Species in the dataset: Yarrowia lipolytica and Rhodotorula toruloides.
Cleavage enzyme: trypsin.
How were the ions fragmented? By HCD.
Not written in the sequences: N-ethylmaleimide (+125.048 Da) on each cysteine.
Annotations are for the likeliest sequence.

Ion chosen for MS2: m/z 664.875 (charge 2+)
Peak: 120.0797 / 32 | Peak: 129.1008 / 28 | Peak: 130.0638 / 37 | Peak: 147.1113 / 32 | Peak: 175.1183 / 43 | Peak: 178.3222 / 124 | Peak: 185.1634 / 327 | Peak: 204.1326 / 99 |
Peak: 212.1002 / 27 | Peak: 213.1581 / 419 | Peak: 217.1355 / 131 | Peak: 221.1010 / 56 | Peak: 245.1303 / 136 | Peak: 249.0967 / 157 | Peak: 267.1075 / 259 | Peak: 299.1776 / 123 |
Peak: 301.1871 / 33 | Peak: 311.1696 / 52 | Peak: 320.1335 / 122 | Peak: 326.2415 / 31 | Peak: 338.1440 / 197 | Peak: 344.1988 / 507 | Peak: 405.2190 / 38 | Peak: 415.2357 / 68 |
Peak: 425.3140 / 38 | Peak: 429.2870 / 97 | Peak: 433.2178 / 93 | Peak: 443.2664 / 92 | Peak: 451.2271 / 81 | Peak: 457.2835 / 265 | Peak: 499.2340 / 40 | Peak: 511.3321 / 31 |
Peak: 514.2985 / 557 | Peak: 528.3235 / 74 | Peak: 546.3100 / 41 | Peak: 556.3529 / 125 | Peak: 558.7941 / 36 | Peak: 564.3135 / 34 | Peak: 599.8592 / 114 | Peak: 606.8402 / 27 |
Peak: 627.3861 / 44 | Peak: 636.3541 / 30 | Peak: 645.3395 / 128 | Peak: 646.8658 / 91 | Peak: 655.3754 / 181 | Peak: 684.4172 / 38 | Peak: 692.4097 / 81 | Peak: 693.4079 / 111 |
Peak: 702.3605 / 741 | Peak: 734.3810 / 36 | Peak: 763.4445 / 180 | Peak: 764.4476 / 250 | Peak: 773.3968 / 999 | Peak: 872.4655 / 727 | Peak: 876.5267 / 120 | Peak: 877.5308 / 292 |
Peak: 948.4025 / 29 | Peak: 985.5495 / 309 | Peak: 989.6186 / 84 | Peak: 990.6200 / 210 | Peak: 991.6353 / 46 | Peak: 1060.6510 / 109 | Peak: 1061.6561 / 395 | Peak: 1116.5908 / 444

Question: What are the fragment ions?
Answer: y1-H2O 129.1008 | y1 147.1113 | a2 185.1634 | y2 204.1326 | b2 213.1581 | internal-ML-CO 217.1355 | internal-ML 245.1303 | internal-PNV 311.1696 | b3 344.1988 | internal-MLVA 415.2357 | a4 429.2870 | internal-VMLV 443.2664 | b4 457.2835 | y5 514.2985 | b5 556.3529 | y11²⁺ 558.7941 | b6 627.3861 | y6 645.3395 | b7 684.4172 | y7 702.3605 | y8 773.3968 | y9 872.4655 | y10 985.5495 | y11 1116.5908

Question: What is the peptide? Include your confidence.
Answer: IVMLVAGMPNVGK
Conf.: near certain, 99%